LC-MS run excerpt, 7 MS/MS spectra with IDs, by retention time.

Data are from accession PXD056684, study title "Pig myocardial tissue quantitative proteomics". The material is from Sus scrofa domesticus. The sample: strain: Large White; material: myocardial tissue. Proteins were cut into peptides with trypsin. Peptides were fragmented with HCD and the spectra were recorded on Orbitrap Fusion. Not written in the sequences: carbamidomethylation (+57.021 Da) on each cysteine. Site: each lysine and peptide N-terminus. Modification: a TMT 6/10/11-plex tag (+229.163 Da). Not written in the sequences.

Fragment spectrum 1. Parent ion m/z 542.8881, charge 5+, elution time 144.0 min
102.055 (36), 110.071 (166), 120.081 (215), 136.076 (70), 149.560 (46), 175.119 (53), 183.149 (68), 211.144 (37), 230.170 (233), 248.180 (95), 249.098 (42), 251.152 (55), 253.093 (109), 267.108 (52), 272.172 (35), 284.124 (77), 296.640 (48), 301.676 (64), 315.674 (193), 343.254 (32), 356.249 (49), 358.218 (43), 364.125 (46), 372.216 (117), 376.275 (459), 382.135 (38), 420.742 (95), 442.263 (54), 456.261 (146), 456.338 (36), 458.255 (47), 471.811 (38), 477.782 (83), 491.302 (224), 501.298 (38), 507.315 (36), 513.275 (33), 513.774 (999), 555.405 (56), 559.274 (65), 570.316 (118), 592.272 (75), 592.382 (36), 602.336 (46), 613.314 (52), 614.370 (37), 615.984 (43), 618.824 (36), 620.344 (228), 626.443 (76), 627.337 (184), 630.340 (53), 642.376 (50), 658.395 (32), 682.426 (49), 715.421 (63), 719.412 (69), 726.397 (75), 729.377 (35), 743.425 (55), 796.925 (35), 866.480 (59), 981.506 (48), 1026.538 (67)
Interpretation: RDELPADLNPLEHDFVEDK (99%)
Formula: C114[13C]8H190N28[15N]2O39
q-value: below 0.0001
Measured neutral mass: 2709.404 Da
Fragment matches:
102.055 36 immonium E
110.071 166 immonium H
120.081 215 immonium F
136.076 70 unassigned
149.560 46 unassigned
175.119 53 unassigned
183.149 68 int. LP-CO
211.144 37 int. LP
230.170 233 cleaved tag
248.180 95 unassigned
249.098 42 int. EH-H2O
251.152 55 b2++
253.093 109 int. HD
267.108 52 int. EH
272.172 35 unassigned
284.124 77 int. PAD
296.640 48 unassigned
301.676 64 unassigned
315.674 193 b3++
343.254 32 unassigned
356.249 49 unassigned
358.218 43 unassigned
364.125 46 int. EHD-H2O
372.216 117 b4++
376.275 459 y1
382.135 38 int. EHD
420.742 95 b5++
442.263 54 unassigned
456.261 146 b6++
456.338 36 unassigned
458.255 47 unassigned
471.811 38 unassigned
477.782 83 unassigned
491.302 224 y2
501.298 38 b2
507.315 36 unassigned
513.275 33 unassigned
513.774 999 b7++
555.405 56 unassigned
559.274 65 unassigned
570.316 118 b8++
592.272 75 int. PLEHD
592.382 36 unassigned
602.336 46 y3-H2O
613.314 52 b3-NH3
614.370 37 unassigned
615.984 43 unassigned
618.824 36 b9-NH3++
620.344 228 y3
626.443 76 unassigned
627.337 184 b9++
630.340 53 b3
642.376 50 unassigned
658.395 32 unassigned
682.426 49 unassigned
715.421 63 unassigned
719.412 69 y4
726.397 75 b4-NH3
729.377 35 y10++
743.425 55 b4
796.925 35 b12++
866.480 59 y5
981.506 48 y6
1026.538 67 b7

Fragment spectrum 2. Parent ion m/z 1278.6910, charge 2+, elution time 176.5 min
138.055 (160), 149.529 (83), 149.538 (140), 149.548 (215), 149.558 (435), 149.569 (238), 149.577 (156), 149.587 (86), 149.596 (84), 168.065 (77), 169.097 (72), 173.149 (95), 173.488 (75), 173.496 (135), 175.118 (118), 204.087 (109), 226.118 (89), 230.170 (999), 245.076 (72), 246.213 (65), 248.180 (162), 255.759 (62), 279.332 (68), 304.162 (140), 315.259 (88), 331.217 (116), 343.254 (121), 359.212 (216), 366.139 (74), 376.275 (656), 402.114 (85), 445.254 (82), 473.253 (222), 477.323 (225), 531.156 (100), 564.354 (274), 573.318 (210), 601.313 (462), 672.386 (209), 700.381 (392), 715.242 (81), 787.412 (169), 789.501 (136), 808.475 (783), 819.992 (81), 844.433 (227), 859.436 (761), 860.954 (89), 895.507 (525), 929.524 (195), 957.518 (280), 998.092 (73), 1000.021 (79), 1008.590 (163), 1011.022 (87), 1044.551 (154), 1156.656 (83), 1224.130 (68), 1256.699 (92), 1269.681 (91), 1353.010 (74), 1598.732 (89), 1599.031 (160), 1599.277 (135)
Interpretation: ENQVSGLSQQTFLSPFSTK (99%)
Formula: C108[13C]8H184N26[15N]2O36
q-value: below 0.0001
Measured neutral mass: 2555.367 Da
Fragment matches:
138.055 160 unassigned
149.529 83 unassigned
149.538 140 unassigned
149.548 215 unassigned
149.558 435 unassigned
149.569 238 unassigned
149.577 156 unassigned
149.587 86 unassigned
149.596 84 unassigned
168.065 77 unassigned
169.097 72 unassigned
173.149 95 unassigned
173.488 75 unassigned
173.496 135 unassigned
175.118 118 unassigned
204.087 109 unassigned
226.118 89 unassigned
230.170 999 cleaved tag
245.076 72 unassigned
246.213 65 unassigned
248.180 162 unassigned
255.759 62 unassigned
279.332 68 unassigned
304.162 140 unassigned
315.259 88 unassigned
331.217 116 a1
343.254 121 unassigned
359.212 216 b1
366.139 74 unassigned
376.275 656 y1
402.114 85 unassigned
445.254 82 unassigned
473.253 222 b2
477.323 225 y2
531.156 100 unassigned
564.354 274 y3
573.318 210 a3
601.313 462 b3
672.386 209 a4
700.381 392 b4
715.242 81 unassigned
787.412 169 b5
789.501 136 unassigned
808.475 783 y5
819.992 81 unassigned
844.433 227 b6
859.436 761 unassigned
860.954 89 unassigned
895.507 525 y6
929.524 195 a7
957.518 280 b7
998.092 73 unassigned
1000.021 79 unassigned
1008.590 163 y7
1011.022 87 unassigned
1044.551 154 b8
1156.656 83 unassigned
1224.130 68 unassigned
1256.699 92 y9
1269.681 91 p-H2O++
1353.010 74 unassigned
1598.732 89 unassigned
1599.031 160 unassigned
1599.277 135 unassigned

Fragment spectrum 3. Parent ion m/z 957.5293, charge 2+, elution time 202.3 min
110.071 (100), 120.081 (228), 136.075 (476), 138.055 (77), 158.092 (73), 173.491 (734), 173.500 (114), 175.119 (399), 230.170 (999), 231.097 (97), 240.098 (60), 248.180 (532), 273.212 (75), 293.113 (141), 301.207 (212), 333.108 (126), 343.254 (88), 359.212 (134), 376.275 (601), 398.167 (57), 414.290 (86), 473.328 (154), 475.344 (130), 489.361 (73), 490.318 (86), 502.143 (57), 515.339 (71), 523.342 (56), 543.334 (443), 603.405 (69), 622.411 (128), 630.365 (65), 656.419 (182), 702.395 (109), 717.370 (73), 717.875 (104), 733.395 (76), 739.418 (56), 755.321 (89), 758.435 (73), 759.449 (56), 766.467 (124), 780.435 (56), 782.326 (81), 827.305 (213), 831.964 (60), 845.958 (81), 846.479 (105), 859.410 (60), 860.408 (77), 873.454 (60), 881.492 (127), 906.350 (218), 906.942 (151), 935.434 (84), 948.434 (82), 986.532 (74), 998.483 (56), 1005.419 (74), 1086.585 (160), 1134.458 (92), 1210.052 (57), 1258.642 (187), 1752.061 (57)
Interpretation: ALEIPGEELPGVFSAR (90%)
Formula: C84[13C]4H141N20[15N]O26
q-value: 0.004
Measured neutral mass: 1913.044 Da
Fragment matches:
110.071 100 unassigned
120.081 228 immonium F
136.075 476 unassigned
138.055 77 unassigned
158.092 73 y1-NH3
173.491 734 unassigned
173.500 114 unassigned
175.119 399 y1
230.170 999 cleaved tag
231.097 97 unassigned
240.098 60 unassigned
248.180 532 unassigned
273.212 75 a1
293.113 141 unassigned
301.207 212 b1
333.108 126 unassigned
343.254 88 unassigned
359.212 134 unassigned
376.275 601 unassigned
398.167 57 unassigned
414.290 86 b2
473.328 154 unassigned
475.344 130 unassigned
489.361 73 unassigned
490.318 86 unassigned
502.143 57 unassigned
515.339 71 a3
523.342 56 unassigned
543.334 443 b3
603.405 69 unassigned
622.411 128 unassigned
630.365 65 unassigned
656.419 182 b4
702.395 109 unassigned
717.370 73 unassigned
717.875 104 unassigned
733.395 76 y7
739.418 56 unassigned
755.321 89 unassigned
758.435 73 unassigned
759.449 56 unassigned
766.467 124 unassigned
780.435 56 unassigned
782.326 81 unassigned
827.305 213 unassigned
831.964 60 unassigned
845.958 81 unassigned
846.479 105 y8
859.410 60 unassigned
860.408 77 unassigned
873.454 60 unassigned
881.492 127 unassigned
906.350 218 unassigned
906.942 151 unassigned
935.434 84 unassigned
948.434 82 unassigned
986.532 74 unassigned
998.483 56 unassigned
1005.419 74 unassigned
1086.585 160 unassigned
1134.458 92 unassigned
1210.052 57 unassigned
1258.642 187 y12
1752.061 57 unassigned

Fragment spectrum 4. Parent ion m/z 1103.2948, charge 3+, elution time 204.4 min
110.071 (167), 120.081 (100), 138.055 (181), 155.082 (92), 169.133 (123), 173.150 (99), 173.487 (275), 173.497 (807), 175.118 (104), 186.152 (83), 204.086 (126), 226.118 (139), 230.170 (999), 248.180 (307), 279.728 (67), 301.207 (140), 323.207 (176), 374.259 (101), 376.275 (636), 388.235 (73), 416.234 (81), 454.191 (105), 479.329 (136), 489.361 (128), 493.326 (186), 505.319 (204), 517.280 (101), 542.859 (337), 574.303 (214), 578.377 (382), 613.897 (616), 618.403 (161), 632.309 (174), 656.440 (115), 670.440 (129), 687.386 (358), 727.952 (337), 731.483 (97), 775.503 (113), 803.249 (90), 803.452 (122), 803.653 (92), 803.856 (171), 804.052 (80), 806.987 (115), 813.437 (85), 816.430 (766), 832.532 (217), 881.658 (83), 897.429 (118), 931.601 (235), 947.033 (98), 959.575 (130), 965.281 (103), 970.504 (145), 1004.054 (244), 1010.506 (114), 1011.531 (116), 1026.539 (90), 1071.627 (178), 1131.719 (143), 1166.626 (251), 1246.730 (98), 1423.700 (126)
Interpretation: GESALEPGPVPGAPAGGPVHAVTVVTLLEK (90%)
Formula: C144[13C]8H249N35[15N]2O44
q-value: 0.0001
Measured neutral mass: 3306.863 Da
Fragment matches:
110.071 167 immonium H
120.081 100 unassigned
138.055 181 unassigned
155.082 92 unassigned
169.133 123 unassigned
173.150 99 unassigned
173.487 275 unassigned
173.497 807 unassigned
175.118 104 unassigned
186.152 83 unassigned
204.086 126 unassigned
226.118 139 int. PGA
230.170 999 cleaved tag
248.180 307 unassigned
279.728 67 unassigned
301.207 140 unassigned
323.207 176 unassigned
374.259 101 unassigned
376.275 636 y1
388.235 73 a2
416.234 81 b2
454.191 105 unassigned
479.329 136 unassigned
489.361 128 unassigned
493.326 186 unassigned
505.319 204 y2
517.280 101 unassigned
542.859 337 unassigned
574.303 214 b4
578.377 382 unassigned
613.897 616 unassigned
618.403 161 y3
632.309 174 unassigned
656.440 115 unassigned
670.440 129 unassigned
687.386 358 b5
727.952 337 unassigned
731.483 97 y4
775.503 113 unassigned
803.249 90 unassigned
803.452 122 unassigned
803.653 92 unassigned
803.856 171 unassigned
804.052 80 unassigned
806.987 115 unassigned
813.437 85 unassigned
816.430 766 b6
832.532 217 y5
881.658 83 unassigned
897.429 118 unassigned
931.601 235 y6
947.033 98 unassigned
959.575 130 unassigned
965.281 103 unassigned
970.504 145 b8
1004.054 244 unassigned
1010.506 114 unassigned
1011.531 116 unassigned
1026.539 90 unassigned
1071.627 178 y20++
1131.719 143 y8
1166.626 251 b10
1246.730 98 y24++
1423.700 126 unassigned

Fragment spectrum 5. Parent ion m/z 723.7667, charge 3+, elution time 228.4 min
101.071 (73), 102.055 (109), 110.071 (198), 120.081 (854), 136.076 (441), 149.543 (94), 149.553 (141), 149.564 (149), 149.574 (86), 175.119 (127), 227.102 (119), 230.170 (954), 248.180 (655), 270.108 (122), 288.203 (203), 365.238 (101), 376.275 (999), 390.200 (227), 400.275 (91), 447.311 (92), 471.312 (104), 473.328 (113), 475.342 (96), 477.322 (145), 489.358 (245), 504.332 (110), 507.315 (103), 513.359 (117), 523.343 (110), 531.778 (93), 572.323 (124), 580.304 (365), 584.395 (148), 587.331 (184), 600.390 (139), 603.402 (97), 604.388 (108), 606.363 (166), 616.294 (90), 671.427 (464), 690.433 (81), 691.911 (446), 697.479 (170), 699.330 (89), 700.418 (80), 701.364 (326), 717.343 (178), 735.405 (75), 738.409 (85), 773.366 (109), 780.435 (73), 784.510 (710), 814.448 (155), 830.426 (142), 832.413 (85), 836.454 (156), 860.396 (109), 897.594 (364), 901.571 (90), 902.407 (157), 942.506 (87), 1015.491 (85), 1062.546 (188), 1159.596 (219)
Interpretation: GIISALLLPPETEETK (99%)
Formula: C93[13C]8H171N19[15N]2O30
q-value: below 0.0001
Measured neutral mass: 2168.278 Da
Fragment matches:
101.071 73 unassigned
102.055 109 immonium E
110.071 198 unassigned
120.081 854 unassigned
136.076 441 unassigned
149.543 94 unassigned
149.553 141 unassigned
149.564 149 unassigned
149.574 86 unassigned
175.119 127 unassigned
227.102 119 unassigned
230.170 954 cleaved tag
248.180 655 unassigned
270.108 122 unassigned
288.203 203 unassigned
365.238 101 unassigned
376.275 999 y1
390.200 227 unassigned
400.275 91 b2
447.311 92 unassigned
471.312 104 unassigned
473.328 113 unassigned
475.342 96 unassigned
477.322 145 y2
489.358 245 unassigned
504.332 110 unassigned
507.315 103 unassigned
513.359 117 b3
523.343 110 unassigned
531.778 93 y7++
572.323 124 unassigned
580.304 365 y8++
584.395 148 unassigned
587.331 184 unassigned
600.390 139 b4
603.402 97 unassigned
604.388 108 unassigned
606.363 166 y3
616.294 90 unassigned
671.427 464 b5
690.433 81 unassigned
691.911 446 unassigned
697.479 170 unassigned
699.330 89 unassigned
700.418 80 unassigned
701.364 326 unassigned
717.343 178 unassigned
735.405 75 y4
738.409 85 unassigned
773.366 109 unassigned
780.435 73 unassigned
784.510 710 b6
814.448 155 unassigned
830.426 142 unassigned
832.413 85 unassigned
836.454 156 y5
860.396 109 unassigned
897.594 364 b7
901.571 90 unassigned
902.407 157 unassigned
942.506 87 unassigned
1015.491 85 unassigned
1062.546 188 y7
1159.596 219 y8

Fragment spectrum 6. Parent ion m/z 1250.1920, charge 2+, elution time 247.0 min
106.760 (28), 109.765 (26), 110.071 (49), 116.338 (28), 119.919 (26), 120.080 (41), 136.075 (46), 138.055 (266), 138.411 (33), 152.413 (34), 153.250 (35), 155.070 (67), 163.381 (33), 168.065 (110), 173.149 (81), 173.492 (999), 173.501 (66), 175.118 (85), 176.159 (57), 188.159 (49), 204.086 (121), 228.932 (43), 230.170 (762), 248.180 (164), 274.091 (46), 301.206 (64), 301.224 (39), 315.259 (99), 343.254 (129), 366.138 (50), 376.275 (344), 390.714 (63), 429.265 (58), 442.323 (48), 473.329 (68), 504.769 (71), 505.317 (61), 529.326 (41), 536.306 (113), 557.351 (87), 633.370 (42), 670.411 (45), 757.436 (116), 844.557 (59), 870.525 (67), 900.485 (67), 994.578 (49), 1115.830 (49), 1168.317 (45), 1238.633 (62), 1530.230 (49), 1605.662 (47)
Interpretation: LVDEAFKELMTEVCK (99%)
Formula: C103[13C]12H190N21[15N]3O32S2
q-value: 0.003
Measured neutral mass: 2498.369 Da
Fragment matches:
106.760 28 unassigned
109.765 26 unassigned
110.071 49 unassigned
116.338 28 unassigned
119.919 26 unassigned
120.080 41 immonium F
136.075 46 unassigned
138.055 266 unassigned
138.411 33 unassigned
152.413 34 unassigned
153.250 35 unassigned
155.070 67 unassigned
163.381 33 unassigned
168.065 110 unassigned
173.149 81 unassigned
173.492 999 unassigned
173.501 66 unassigned
175.118 85 unassigned
176.159 57 unassigned
188.159 49 unassigned
204.086 121 unassigned
228.932 43 unassigned
230.170 762 cleaved tag
248.180 164 unassigned
274.091 46 unassigned
301.206 64 unassigned
301.224 39 unassigned
315.259 99 a1
343.254 129 b1
366.138 50 unassigned
376.275 344 y1
390.714 63 unassigned
429.265 58 unassigned
442.323 48 b2
473.329 68 unassigned
504.769 71 unassigned
505.317 61 unassigned
529.326 41 unassigned
536.306 113 y2
557.351 87 b3
633.370 42 unassigned
670.411 45 unassigned
757.436 116 b5
844.557 59 unassigned
870.525 67 unassigned
900.485 67 unassigned
994.578 49 unassigned
1115.830 49 unassigned
1168.317 45 unassigned
1238.633 62 y8
1530.230 49 unassigned
1605.662 47 unassigned

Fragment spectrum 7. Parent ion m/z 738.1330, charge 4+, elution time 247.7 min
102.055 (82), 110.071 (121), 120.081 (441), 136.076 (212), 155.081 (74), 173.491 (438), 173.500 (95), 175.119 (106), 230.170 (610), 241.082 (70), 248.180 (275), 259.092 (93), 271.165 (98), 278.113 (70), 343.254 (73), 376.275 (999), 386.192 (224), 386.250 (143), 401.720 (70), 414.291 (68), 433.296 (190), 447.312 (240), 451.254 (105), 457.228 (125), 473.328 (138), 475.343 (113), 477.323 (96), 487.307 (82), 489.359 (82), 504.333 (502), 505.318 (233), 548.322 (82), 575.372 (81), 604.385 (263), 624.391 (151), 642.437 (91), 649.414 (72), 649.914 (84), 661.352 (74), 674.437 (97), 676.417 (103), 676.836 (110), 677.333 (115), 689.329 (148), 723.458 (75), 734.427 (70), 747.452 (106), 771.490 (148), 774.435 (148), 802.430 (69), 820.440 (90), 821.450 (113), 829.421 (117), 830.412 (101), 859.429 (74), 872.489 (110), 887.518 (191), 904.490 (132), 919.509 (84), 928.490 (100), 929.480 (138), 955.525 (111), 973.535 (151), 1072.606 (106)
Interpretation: ALCSLICEEM(+15.99)NILGAEEPGIQK (90%)
Formula: C120[13C]8H215N29[15N]2O41S3
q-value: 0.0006
Measured neutral mass: 2948.503 Da
Fragment matches:
102.055 82 immonium E
110.071 121 unassigned
120.081 441 unassigned
136.076 212 unassigned
155.081 74 unassigned
173.491 438 unassigned
173.500 95 unassigned
175.119 106 unassigned
230.170 610 cleaved tag
241.082 70 unassigned
248.180 275 unassigned
259.092 93 unassigned
271.165 98 unassigned
278.113 70 unassigned
343.254 73 unassigned
376.275 999 y1
386.192 224 unassigned
386.250 143 y5++
401.720 70 unassigned
414.291 68 b2
433.296 190 unassigned
447.312 240 unassigned
451.254 105 unassigned
457.228 125 unassigned
473.328 138 unassigned
475.343 113 unassigned
477.323 96 unassigned
487.307 82 y2-NH3
489.359 82 unassigned
504.333 502 y2
505.318 233 unassigned
548.322 82 unassigned
575.372 81 unassigned
604.385 263 unassigned
624.391 151 unassigned
642.437 91 unassigned
649.414 72 unassigned
649.914 84 unassigned
661.352 74 b4
674.437 97 y4
676.417 103 unassigned
676.836 110 unassigned
677.333 115 unassigned
689.329 148 unassigned
723.458 75 unassigned
734.427 70 unassigned
747.452 106 unassigned
771.490 148 y5
774.435 148 b5
802.430 69 unassigned
820.440 90 unassigned
821.450 113 unassigned
829.421 117 unassigned
830.412 101 unassigned
859.429 74 unassigned
872.489 110 unassigned
887.518 191 b6
904.490 132 unassigned
919.509 84 unassigned
928.490 100 unassigned
929.480 138 unassigned
955.525 111 unassigned
973.535 151 unassigned
1072.606 106 unassigned